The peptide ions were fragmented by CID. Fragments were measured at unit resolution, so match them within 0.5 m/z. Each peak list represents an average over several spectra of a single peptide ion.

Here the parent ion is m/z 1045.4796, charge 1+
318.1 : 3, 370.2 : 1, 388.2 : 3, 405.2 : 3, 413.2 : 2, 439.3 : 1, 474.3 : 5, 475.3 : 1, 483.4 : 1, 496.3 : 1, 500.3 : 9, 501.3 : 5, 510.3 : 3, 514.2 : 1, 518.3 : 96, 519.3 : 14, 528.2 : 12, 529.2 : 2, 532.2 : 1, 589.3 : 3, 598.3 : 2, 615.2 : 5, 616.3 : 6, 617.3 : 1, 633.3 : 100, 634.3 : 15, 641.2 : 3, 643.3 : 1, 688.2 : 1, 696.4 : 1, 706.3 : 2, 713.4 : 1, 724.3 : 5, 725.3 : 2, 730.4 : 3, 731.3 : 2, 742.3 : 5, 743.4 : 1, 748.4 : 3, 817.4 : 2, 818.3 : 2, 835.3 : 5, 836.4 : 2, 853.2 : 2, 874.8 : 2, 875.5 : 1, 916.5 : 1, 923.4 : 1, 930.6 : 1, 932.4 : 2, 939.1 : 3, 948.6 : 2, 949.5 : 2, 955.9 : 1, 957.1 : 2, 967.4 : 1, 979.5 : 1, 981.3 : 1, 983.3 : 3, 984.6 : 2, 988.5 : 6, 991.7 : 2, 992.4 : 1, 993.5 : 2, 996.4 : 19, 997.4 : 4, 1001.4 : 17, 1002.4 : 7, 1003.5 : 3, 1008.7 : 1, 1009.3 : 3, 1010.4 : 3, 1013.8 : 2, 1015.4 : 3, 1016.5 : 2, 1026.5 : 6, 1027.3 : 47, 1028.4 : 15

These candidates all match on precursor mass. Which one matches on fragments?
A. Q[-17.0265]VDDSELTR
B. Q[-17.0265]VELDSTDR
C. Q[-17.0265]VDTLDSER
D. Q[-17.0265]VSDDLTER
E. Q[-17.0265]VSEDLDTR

Which one? D, Q[-17.0265]VSDDLTER.

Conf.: confident, 99%
Matched peaks: y4-H2O at 500.3; y4 at 518.3; y4 isotope at 519.3; b5 at 528.2; b5 isotope at 529.2; y5 at 633.3; y5 isotope at 634.3; b7-H2O at 724.3; b7-H2O isotope at 725.3